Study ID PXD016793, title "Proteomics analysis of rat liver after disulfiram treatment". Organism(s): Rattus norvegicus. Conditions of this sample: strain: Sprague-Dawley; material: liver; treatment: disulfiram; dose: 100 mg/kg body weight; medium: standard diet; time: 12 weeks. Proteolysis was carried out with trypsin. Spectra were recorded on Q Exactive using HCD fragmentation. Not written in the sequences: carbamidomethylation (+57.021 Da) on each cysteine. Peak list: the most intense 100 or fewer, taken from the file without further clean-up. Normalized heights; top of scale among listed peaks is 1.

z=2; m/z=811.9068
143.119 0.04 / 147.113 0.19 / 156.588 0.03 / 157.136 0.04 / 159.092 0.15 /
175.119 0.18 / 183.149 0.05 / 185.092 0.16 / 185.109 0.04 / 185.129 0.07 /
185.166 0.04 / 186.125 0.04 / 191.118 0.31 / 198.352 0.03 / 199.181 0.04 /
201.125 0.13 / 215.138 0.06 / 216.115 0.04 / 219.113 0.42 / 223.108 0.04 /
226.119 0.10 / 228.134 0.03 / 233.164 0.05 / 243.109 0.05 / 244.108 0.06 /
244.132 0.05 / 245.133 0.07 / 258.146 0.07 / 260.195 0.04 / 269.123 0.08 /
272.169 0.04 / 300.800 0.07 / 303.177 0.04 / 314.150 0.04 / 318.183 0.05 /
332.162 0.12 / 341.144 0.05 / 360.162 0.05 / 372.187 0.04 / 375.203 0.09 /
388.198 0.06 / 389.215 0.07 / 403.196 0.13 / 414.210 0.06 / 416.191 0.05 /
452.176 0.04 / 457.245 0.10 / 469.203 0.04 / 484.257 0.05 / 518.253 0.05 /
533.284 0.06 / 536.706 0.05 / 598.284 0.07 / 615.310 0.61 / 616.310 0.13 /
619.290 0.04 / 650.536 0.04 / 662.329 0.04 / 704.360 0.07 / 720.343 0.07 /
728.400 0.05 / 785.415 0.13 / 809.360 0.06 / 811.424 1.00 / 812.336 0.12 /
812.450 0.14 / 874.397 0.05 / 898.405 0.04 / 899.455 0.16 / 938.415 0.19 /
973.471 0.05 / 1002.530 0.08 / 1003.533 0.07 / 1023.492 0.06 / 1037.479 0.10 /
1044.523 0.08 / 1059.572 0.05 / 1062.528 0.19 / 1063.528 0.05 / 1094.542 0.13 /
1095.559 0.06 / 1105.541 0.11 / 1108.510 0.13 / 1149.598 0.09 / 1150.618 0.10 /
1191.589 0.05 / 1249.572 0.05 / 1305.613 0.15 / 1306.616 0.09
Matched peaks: y1 +K (147.113), y3 +NQ (389.215), y4 +E (518.253), y5 +P (615.310), y6 +L (728.400), y7 +G (785.415), y8 +N (899.455), y9 +Y (1062.528), y11 +GW (1305.613), b2 +AF (219.113), b3 +V (318.183), b4 +G (375.203), b10 (1105.541), y2-NH3 (258.146), y3-NH3 (372.187), y5-NH3 (598.284), y9-H2O (1044.523), a2 (191.118), int NQ (243.109), int GW (244.108), int PEN (341.144), int PENQ (469.203), imm W (159.092), y5 iso1 (616.310), y9 iso1 (1063.528), y11 iso1 (1306.616)
Best candidate: AFVGWYNGLPENQK
Confidence: fairly confident
Other contenders: nothing close
Mods: none; Formula: C76H107N19O21; Precursor mass error: +6.3 ppm; Matched intensity: 39%; Bond coverage: 11 of 13; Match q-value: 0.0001; Source protein: NADPH:adrenodoxin oxidoreductase, mitochondrial (Fdxr, P56522); Residues: 159-172; Precursor neutral mass: 1621.799 Da